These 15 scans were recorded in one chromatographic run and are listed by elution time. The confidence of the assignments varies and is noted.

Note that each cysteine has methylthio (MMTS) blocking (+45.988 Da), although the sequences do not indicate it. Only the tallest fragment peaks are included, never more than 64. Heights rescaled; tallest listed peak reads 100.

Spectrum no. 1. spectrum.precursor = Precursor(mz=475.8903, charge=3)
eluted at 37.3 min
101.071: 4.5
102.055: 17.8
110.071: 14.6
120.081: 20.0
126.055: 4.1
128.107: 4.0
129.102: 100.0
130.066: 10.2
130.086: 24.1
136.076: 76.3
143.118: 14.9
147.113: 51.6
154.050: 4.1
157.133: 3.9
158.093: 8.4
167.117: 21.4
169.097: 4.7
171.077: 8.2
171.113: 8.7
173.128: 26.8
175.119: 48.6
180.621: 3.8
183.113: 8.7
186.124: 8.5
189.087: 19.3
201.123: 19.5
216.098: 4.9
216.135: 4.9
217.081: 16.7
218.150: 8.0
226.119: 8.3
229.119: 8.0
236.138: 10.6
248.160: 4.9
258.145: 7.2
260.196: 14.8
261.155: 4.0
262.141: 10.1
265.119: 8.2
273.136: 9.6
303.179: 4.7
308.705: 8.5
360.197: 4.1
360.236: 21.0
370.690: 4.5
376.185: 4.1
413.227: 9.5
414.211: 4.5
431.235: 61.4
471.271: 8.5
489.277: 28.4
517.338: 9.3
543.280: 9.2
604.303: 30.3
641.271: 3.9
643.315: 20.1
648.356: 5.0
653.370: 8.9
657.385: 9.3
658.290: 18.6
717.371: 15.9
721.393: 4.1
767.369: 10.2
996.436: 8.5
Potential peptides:
#1 KNWNDYDEGKR with an M+1 precursor (near certain)
Matched peaks: 175.12 [y1], 360.24 [y3], 180.62 [y3(2+)], 489.28 [y4], 604.30 [y5], 767.37 [y6], 996.44 [y8], 658.29 [b5], 158.09 [y1-NH3], 471.27 [y4-H2O], 236.14 [y4-H2O(2+)], 226.12 [b2-NH3], 641.27 [b5-NH3], 102.06 [immonium E], 136.08 [immonium Y]

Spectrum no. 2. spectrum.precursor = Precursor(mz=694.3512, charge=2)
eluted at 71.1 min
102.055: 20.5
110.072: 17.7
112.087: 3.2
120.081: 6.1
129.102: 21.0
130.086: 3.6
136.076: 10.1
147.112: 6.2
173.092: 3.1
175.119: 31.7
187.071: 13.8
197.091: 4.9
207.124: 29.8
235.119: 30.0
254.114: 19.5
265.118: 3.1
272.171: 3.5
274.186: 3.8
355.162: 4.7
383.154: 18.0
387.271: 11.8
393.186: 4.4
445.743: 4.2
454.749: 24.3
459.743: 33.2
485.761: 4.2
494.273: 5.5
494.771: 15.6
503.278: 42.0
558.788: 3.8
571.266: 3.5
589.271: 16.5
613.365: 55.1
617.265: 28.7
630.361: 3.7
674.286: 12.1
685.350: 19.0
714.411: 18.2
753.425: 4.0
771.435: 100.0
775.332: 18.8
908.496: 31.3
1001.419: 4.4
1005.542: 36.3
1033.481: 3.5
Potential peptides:
#1 VN(-nh3)GEPHGTPEIVR (likely)
Matched peaks: 175.12 [y1], 274.19 [y2], 387.27 [y3], 613.37 [y5], 714.41 [y6], 771.44 [y7], 908.50 [y8], 454.75 [y8(2+)], 1005.54 [y9], 503.28 [y9(2+)], 197.09 [b2], 254.11 [b3], 383.15 [b4], 617.27 [b6], 674.29 [b7], 775.33 [b8], 1001.42 [b10], 753.43 [y7-H2O], 445.74 [y8-H2O(2+)], 494.27 [y9-H2O(2+)], 558.79 [y10-H2O(2+)], 355.16 [a4], 589.27 [a6], 685.35 [parent-H2O(2+)], 187.07 [int(GE)], 207.12 [int(PH-CO)], 235.12 [int(PH)], 393.19 [int(PHGT)], 102.06 [immonium E], 110.07 [immonium H], 112.09 [immonium R-NH3]

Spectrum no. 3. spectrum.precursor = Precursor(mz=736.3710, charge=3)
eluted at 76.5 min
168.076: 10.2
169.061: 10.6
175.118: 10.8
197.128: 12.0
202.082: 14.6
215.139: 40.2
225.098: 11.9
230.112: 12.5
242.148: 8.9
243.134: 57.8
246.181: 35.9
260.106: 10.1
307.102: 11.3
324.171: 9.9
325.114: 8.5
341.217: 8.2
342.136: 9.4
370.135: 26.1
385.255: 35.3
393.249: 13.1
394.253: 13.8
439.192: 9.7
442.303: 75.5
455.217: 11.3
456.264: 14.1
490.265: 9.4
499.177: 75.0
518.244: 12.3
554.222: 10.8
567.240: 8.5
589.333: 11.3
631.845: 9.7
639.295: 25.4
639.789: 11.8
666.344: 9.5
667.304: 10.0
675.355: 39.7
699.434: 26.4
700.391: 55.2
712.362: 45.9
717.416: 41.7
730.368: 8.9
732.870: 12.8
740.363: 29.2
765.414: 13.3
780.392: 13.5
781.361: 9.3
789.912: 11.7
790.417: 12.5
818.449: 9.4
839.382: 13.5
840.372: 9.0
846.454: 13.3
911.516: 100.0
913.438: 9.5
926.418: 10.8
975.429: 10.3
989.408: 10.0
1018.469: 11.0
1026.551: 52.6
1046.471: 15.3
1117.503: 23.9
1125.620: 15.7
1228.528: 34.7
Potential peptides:
#1 QGSNELLDSHVDPDEKPVVK with an M+1 precursor (very likely)
Matched peaks: 246.18 [y2], 442.30 [y4], 699.43 [y6], 911.52 [y8], 456.26 [y8(2+)], 1026.55 [y9], 1125.62 [y10], 631.85 [y11(2+)], 675.36 [y12(2+)], 732.87 [y13(2+)], 341.22 [y6-H2O(2+)], 666.34 [y12-H2O(2+)], 780.39 [y14-H2O(2+)], 168.08 [b2-H2O], 169.06 [b2-NH3], 370.14 [b4-NH3], 499.18 [b5-NH3], 839.38 [b8-H2O], 840.37 [b8-NH3], 926.42 [b9-H2O], 639.30 [b12-H2O(2+)], 639.79 [b12-NH3(2+)], 730.37 [parent-NH3(3+)], 197.13 [int(PV)], 202.08 [int(SN)], 215.14 [int(EL-CO)], 225.10 [int(SH)], 243.13 [int(EL)], 439.19 [int(DSHV)]

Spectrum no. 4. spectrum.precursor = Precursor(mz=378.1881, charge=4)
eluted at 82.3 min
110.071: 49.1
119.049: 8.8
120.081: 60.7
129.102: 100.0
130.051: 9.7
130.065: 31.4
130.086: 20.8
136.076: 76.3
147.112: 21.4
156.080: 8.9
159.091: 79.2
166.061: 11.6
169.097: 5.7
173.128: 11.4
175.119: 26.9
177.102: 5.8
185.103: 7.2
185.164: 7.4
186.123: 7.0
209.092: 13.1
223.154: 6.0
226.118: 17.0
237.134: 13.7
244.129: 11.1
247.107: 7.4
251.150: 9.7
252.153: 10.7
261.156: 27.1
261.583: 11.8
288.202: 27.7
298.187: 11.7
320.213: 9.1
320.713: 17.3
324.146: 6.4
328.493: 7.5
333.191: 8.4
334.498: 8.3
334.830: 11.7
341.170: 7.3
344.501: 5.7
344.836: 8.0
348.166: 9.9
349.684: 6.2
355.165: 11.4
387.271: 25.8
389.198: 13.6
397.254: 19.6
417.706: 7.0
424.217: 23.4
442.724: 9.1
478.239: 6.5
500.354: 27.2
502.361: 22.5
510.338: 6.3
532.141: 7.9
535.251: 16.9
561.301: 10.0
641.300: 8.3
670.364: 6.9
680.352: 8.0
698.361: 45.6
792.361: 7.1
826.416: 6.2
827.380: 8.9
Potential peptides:
#1 KGFEVHWAEYNK with an M+2 precursor (near certain)
Matched peaks: 147.11 [y1], 261.16 [y2], 424.22 [y3], 186.12 [b2], 333.19 [b3], 561.30 [b5], 698.36 [b6], 349.68 [b6(2+)], 442.72 [b7(2+)], 478.24 [b8(2+)], 129.10 [y1-H2O], 130.09 [y1-NH3], 244.13 [y2-NH3], 535.25 [y4-H2O], 792.36 [y6-H2O], 169.10 [b2-NH3], 680.35 [b6-H2O], 341.17 [b6-NH3(2+)], 670.36 [a6], 237.13 [int(VH)], 324.15 [int(HW)], 110.07 [immonium H], 120.08 [immonium F], 136.08 [immonium Y], 159.09 [immonium W]

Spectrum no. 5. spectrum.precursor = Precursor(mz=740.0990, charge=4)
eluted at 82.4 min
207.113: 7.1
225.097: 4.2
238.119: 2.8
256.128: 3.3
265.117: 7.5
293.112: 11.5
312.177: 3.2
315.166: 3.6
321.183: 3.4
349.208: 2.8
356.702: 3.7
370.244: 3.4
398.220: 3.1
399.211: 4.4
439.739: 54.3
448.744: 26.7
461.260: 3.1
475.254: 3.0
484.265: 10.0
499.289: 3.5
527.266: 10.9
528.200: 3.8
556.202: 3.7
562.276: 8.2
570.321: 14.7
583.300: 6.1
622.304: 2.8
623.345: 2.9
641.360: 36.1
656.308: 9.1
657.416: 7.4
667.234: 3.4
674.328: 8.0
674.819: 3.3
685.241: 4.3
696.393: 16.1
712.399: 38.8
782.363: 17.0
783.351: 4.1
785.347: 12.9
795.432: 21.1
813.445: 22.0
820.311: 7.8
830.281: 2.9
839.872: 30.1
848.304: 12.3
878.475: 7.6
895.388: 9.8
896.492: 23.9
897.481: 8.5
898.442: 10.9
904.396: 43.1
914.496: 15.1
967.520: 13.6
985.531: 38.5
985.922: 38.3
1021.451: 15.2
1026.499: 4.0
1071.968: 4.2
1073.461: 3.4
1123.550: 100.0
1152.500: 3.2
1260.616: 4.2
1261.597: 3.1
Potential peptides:
#1 KGLAEAAATTAYEDSESHPQIEEQSHR with an M+2 precursor (near certain)
Matched peaks: 312.18 [y2], 399.21 [y3], 527.27 [y4], 656.31 [y5], 785.35 [y6], 898.44 [y7], 1026.50 [y8], 1123.55 [y9], 562.28 [y9(2+)], 1260.62 [y10], 674.33 [y11(2+)], 782.36 [y13(2+)], 839.87 [y14(2+)], 904.40 [y15(2+)], 985.92 [y16(2+)], 1021.45 [y17(2+)], 1071.97 [y18(2+)], 370.24 [b4], 499.29 [b5], 570.32 [b6], 641.36 [b7], 321.18 [b7(2+)], 712.40 [b8], 356.70 [b8(2+)], 813.45 [b9], 914.50 [b10], 985.53 [b11], 622.30 [y10-NH3(2+)], 895.39 [y15-H2O(2+)], 623.35 [b7-H2O], 795.43 [b9-H2O], 398.22 [b9-H2O(2+)], 896.49 [b10-H2O], 897.48 [b10-NH3], 448.74 [b10-H2O(2+)], 967.52 [b11-H2O], 484.27 [b11-H2O(2+)], 225.10 [int(SH)], 265.12 [int(YE-CO)], 293.11 [int(YE)], 315.17 [int(AAAT)]

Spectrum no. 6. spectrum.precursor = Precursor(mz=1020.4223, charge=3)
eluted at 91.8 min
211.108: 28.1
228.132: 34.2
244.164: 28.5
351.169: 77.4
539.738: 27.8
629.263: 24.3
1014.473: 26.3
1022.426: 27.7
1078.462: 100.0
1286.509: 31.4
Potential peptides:
#1 LNN(deam)GSGTFDDVELDNDSGEPHTNYDGM(ox)K with an M+1 precursor (toss-up)
#2 LNNGSGTFDDVELDN(deam)DSGEPHTNYDGM(ox)K with an M+1 precursor (long shot)
Matched peaks (first sequence): 351.17 [y3], 629.26 [y5], 1078.46 [y9], 539.74 [y9(2+)], 1286.51 [y23(2+)], 228.13 [b2], 1022.43 [b10], 211.11 [b2-NH3]

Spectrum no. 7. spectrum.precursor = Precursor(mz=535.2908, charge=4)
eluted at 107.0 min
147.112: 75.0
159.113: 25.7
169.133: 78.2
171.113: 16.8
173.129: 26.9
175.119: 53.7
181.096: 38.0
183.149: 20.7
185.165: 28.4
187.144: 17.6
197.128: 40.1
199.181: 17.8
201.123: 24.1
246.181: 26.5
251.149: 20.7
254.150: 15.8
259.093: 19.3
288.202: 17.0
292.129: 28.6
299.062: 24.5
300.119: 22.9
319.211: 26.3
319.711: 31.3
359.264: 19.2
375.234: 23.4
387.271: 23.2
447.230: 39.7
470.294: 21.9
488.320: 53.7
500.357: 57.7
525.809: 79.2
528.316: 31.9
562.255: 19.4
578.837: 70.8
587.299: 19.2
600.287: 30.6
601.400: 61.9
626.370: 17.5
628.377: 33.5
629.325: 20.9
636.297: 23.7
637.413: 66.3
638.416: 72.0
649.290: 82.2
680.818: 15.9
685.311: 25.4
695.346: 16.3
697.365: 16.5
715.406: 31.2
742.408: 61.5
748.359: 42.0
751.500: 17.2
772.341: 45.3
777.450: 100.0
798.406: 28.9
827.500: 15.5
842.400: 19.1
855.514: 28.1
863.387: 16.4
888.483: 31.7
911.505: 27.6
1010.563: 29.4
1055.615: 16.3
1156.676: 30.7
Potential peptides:
#1 GKDSTFASSVTGTLRPGDLVK with an M+2 precursor (very likely)
Matched peaks: 147.11 [y1], 246.18 [y2], 359.26 [y3], 1055.62 [y10], 528.32 [y10(2+)], 1156.68 [y11], 578.84 [y11(2+)], 715.41 [y14(2+)], 636.30 [b6], 742.41 [y15-NH3(2+)], 863.39 [b9-H2O]

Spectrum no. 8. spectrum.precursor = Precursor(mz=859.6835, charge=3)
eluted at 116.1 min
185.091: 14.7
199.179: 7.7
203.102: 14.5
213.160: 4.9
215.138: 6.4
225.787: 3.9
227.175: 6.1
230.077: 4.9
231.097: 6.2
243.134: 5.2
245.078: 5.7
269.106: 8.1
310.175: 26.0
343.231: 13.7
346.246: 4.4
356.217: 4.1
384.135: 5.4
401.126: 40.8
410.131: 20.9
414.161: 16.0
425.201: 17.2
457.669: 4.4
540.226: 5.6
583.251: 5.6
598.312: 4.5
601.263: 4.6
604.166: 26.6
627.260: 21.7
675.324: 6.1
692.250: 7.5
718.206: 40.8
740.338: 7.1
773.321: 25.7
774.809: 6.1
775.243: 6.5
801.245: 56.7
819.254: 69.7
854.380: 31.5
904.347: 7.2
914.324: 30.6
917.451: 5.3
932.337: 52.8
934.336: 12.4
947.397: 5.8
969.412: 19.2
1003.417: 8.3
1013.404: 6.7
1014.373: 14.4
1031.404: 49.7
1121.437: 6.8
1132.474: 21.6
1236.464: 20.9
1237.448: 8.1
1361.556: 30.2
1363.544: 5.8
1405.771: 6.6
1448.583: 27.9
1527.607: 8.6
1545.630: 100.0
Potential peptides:
#1 HMDCANTLVPSGGDYDNLSDDYK with an M+1 precursor (near certain)
Matched peaks: 310.18 [y2], 425.20 [y3], 540.23 [y4], 627.26 [y5], 740.34 [y6], 854.38 [y7], 969.41 [y8], 1132.47 [y9], 1361.56 [y12], 1448.58 [y13], 1545.63 [y14], 773.32 [y14(2+)], 269.11 [b2], 384.14 [b3], 604.17 [b5], 718.21 [b6], 819.25 [b7], 410.13 [b7(2+)], 932.34 [b8], 1031.40 [b9], 1527.61 [y14-H2O], 801.25 [b7-H2O], 401.13 [b7-H2O(2+)], 914.32 [b8-H2O], 457.67 [b8-H2O(2+)], 1013.40 [b9-H2O], 1014.37 [b9-NH3], 904.35 [a8], 1003.42 [a9], 185.09 [int(PS)], 213.16 [int(LV)], 215.14 [int(TL)], 230.08 [int(DN)], 414.16 [int(PSGGD)]

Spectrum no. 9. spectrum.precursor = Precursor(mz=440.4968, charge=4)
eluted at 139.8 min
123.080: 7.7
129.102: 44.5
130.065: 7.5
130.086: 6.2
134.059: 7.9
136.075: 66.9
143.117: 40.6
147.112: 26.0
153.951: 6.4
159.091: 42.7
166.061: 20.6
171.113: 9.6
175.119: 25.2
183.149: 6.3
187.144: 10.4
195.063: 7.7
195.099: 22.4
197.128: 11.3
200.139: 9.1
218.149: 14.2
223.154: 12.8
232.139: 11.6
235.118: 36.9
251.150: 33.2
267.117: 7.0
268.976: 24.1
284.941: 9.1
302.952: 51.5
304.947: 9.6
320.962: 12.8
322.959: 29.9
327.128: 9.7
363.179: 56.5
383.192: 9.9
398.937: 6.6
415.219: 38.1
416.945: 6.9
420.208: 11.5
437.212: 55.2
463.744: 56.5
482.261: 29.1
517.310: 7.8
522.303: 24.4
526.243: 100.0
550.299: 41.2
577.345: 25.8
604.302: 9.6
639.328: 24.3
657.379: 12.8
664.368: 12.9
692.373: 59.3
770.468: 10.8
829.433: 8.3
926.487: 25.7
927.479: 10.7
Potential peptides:
#1 HLGELLGIPHDLVW(kyn)R (very likely)
Matched peaks: 175.12 [y1], 577.35 [y4], 692.37 [y5], 829.43 [y6], 415.22 [y6(2+)], 926.49 [y7], 463.74 [y7(2+)], 251.15 [b2], 437.21 [b4], 550.30 [b5], 223.15 [a2], 522.30 [a5], 159.09 [immonium W]

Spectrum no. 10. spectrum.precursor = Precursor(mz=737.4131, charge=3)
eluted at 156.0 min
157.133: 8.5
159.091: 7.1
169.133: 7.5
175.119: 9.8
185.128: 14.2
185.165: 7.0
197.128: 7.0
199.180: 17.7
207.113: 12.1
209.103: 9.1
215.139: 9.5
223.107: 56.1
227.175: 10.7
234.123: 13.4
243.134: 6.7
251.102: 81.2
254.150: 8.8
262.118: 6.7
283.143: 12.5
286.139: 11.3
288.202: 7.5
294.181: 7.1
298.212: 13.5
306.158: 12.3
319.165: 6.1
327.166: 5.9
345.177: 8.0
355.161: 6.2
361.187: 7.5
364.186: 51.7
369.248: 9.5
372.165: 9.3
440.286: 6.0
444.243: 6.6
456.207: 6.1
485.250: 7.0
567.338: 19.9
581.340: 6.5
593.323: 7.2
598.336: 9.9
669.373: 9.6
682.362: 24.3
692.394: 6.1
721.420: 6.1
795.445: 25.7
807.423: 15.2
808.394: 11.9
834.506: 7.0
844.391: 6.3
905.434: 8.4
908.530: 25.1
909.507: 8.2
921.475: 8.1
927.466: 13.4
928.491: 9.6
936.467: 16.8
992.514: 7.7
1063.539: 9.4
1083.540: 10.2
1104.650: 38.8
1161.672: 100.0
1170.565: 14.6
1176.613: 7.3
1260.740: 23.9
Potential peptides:
#1 SYLITSN(deam)GLVGPVLIDAAHIR (likely)
#2 SYLITSNGLVGPVLIDAAHIR with an M+1 precursor (long shot)
A deamidated peptide is hard to tell from a heavier isotope of the unmodified one.
Matched peaks (first sequence): 175.12 [y1], 288.20 [y2], 567.34 [y5], 682.36 [y6], 795.45 [y7], 908.53 [y8], 1104.65 [y10], 1161.67 [y11], 581.34 [y11(2+)], 1260.74 [y12], 251.10 [b2], 364.19 [b3], 223.11 [a2], 169.13 [int(PV-CO)], 197.13 [int(PV)], 199.18 [int(LI-CO)], 209.10 [int(AH)], 215.14 [int(IT)], 227.18 [int(LI)], 254.15 [int(VGP)], 286.14 [int(N(deam)GL)]

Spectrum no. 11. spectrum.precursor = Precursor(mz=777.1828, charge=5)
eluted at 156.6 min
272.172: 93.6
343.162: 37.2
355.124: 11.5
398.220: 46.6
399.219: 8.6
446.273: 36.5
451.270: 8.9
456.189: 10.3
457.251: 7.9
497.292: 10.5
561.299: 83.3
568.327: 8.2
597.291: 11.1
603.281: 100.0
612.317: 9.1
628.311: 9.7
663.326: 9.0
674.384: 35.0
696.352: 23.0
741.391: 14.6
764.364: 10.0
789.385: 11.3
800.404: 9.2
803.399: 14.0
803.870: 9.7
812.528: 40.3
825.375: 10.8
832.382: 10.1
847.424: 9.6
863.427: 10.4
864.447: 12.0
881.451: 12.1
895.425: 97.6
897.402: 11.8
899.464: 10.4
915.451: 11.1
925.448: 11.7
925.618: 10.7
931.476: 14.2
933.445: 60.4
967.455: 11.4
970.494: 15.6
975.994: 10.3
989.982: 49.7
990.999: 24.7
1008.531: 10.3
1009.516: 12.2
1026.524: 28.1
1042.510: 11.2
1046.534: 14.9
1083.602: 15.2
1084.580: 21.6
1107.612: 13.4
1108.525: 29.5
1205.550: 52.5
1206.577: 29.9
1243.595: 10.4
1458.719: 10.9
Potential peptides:
#1 LFHVDTSVALWTHNDELLPDWGFQQQEIN(deam)GNKK with an M+1 precursor (very likely)
Matched peaks: 446.27 [y4], 561.30 [y5], 674.38 [y6], 931.48 [y8], 696.35 [y12(2+)], 789.39 [y13(2+)], 895.43 [y15(2+)], 597.29 [y15(3+)], 1008.53 [y17(2+)], 398.22 [b3], 497.29 [b4], 612.32 [b5], 800.40 [b7], 899.46 [b8], 970.49 [b9], 1083.60 [b10], 933.45 [b16(2+)], 989.98 [b17(2+)], 1046.53 [b18(2+)], 1042.51 [y9-NH3], 881.45 [b8-H2O], 456.19 [int(PDWG)]

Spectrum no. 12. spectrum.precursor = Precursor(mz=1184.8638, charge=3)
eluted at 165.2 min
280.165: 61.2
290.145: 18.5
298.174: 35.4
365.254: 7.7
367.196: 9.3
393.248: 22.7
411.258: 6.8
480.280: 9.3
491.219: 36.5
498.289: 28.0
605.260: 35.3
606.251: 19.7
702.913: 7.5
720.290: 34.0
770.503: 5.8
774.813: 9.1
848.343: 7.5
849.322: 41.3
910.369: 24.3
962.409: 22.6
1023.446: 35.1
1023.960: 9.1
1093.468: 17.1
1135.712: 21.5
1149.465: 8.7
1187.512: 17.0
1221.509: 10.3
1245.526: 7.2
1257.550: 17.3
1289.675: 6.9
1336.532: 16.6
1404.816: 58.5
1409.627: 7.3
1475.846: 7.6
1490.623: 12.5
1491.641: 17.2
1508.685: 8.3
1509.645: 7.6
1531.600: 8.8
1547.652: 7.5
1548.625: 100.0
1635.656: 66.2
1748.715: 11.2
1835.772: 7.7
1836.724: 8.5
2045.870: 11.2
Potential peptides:
#1 WNLNDENFDLFVPLSISPDDQMIEN(deam)NSNDR (toss-up)
#2 WNLNDENFDLFVPLSISPDDQMIENN(deam)SNDR (toss-up)
The peaks do not settle the modification site.
Matched peaks (first sequence): 290.15 [y2], 491.22 [y4], 605.26 [y5], 720.29 [y6], 849.32 [y7], 962.41 [y8], 1093.47 [y9], 1221.51 [y10], 1336.53 [y11], 1548.63 [y13], 774.81 [y13(2+)], 1635.66 [y14], 1748.72 [y15], 1835.77 [y16], 2045.87 [y18], 1023.45 [y18(2+)], 1531.60 [y13-NH3], 1490.62 [b12-NH3], 280.17 [int(PLS-H2O)], 298.17 [int(PLS)], 411.26 [int(PLSI)], 498.29 [int(PLSIS)]

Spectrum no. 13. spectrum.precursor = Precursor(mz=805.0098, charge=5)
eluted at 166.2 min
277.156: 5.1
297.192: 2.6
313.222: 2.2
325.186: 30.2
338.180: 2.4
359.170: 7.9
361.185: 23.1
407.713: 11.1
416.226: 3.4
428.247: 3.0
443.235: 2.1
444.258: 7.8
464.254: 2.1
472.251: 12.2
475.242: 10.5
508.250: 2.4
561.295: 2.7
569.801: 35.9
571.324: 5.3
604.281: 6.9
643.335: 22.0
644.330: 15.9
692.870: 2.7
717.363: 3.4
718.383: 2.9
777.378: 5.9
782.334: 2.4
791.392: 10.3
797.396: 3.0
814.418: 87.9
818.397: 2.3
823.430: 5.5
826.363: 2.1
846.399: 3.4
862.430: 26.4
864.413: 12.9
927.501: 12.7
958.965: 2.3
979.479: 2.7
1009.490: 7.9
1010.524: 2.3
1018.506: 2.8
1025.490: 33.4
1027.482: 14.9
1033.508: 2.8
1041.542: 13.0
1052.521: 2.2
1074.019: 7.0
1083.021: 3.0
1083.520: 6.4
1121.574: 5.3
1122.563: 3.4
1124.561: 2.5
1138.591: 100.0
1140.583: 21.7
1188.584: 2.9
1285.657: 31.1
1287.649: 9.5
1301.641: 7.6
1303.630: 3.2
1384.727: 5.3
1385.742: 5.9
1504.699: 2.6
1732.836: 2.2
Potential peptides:
#1 AKLDTDFAYLYSDLDKGFTPINFVFPNLPLEHYR with an M+1 precursor (near certain)
Matched peaks: 338.18 [y2], 475.24 [y3], 604.28 [y4], 717.36 [y5], 814.42 [y6], 407.71 [y6(2+)], 927.50 [y7], 464.25 [y7(2+)], 1041.54 [y8], 1285.66 [y10], 643.34 [y10(2+)], 1384.73 [y11], 692.87 [y11(2+)], 823.43 [y13(2+)], 313.22 [b3], 428.25 [b4], 644.33 [b6], 791.39 [b7], 862.43 [b8], 1025.49 [b9], 1301.64 [b11], 958.97 [b17(2+)], 1083.02 [b19(2+)], 797.40 [y6-NH3], 1121.57 [y9-NH3], 561.30 [y9-NH3(2+)], 1074.02 [b19-H2O(2+)], 277.16 [int(YL)], 325.19 [int(PIN)], 359.17 [int(FPN)], 361.19 [int(NFV)], 472.25 [int(PINF)], 508.25 [int(NFVF)], 571.32 [int(PINFV)], 1083.52 [b19(2+) 13C], 1385.74 [y11 13C]

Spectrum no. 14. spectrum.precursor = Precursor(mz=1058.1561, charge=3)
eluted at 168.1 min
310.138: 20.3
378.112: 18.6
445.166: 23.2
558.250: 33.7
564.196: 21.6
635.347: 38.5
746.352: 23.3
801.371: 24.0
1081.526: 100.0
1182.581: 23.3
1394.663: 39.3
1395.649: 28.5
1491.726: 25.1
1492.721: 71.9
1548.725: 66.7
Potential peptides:
#1 SENNIFIWDCLIQGPPDTPYADGVFNAK with an M+2 precursor (likely)
#2 SENNIFIWDCLIQ(deam)GPPDTPYADGVFNAK with an M+1 precursor (long shot)
A deamidated peptide is hard to tell from a heavier isotope of the unmodified one.
Matched peaks (first sequence): 635.35 [y6], 1081.53 [y10], 1182.58 [y11], 1394.66 [y13], 1491.73 [y14], 746.35 [y14(2+)], 1548.73 [y15], 445.17 [b4], 558.25 [b5], 801.37 [b7-NH3], 310.14 [int(PPD)], 378.11 [int(DCL)], 564.20 [int(IWDC)], 1492.72 [y14 13C]

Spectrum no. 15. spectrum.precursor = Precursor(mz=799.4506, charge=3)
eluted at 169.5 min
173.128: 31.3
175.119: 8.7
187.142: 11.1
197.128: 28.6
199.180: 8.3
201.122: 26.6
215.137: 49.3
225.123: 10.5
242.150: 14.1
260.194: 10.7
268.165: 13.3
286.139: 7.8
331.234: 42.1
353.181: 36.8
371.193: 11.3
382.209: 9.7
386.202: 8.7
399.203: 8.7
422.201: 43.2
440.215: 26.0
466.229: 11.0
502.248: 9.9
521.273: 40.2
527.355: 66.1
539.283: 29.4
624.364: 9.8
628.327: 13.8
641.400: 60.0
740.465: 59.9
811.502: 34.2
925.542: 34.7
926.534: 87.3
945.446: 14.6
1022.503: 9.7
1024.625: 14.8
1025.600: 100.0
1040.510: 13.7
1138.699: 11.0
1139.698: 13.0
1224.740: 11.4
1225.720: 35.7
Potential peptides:
#1 EIQSVASETLISIVN(deam)AVNPVAIK (near certain)
Matched peaks: 260.19 [y2], 331.23 [y3], 527.36 [y5], 641.40 [y6], 740.47 [y7], 811.50 [y8], 926.53 [y9], 1025.60 [y10], 1138.70 [y11], 1225.72 [y12], 371.19 [b3], 628.33 [b6], 945.45 [b9], 624.36 [y6-NH3], 225.12 [b2-H2O], 353.18 [b3-H2O], 440.22 [b4-H2O], 539.28 [b5-H2O], 1040.51 [b10-H2O], 215.14 [a2], 173.13 [int(IS-CO)], 197.13 [int(PV)], 201.12 [int(IS)], 242.15 [int(IQ)], 268.17 [int(PVA)], 286.14 [int(VN(deam)A)], 382.21 [int(AVNP)], 386.20 [int(QSVA)], 1139.70 [y11 13C]

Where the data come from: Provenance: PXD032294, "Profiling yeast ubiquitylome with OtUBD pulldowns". Source organism: Saccharomyces cerevisiae. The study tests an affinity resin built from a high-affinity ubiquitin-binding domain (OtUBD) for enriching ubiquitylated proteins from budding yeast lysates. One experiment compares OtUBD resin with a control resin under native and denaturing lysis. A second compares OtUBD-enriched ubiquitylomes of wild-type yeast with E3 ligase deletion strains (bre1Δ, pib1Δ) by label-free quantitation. Conditions of this sample: material: whole cell lysate, affinity pulldown eluate; medium: YPD; time: mid-exponential phase. The proteins had been digested by trypsin. Measured on Q Exactive.